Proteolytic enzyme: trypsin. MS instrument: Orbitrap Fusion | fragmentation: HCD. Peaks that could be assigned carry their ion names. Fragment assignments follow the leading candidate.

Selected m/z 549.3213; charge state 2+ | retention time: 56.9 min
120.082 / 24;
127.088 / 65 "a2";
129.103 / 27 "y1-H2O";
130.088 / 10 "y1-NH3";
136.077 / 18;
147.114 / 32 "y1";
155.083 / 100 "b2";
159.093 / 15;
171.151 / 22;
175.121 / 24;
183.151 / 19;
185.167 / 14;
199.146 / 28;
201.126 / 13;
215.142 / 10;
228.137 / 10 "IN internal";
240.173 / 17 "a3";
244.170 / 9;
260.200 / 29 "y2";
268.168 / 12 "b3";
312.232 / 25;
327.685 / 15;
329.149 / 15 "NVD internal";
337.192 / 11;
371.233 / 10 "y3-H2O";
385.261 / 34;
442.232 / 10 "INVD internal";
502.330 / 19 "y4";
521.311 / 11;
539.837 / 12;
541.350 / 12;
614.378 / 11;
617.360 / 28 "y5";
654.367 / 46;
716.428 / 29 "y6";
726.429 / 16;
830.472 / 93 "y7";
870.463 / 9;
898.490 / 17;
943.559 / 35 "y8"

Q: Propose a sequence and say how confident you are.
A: GPINVDLELK
Probability correct: 99%

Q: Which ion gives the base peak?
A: The ion at m/z 155.083 is b2, corresponding to the first 2 residues (GP), charge 1+.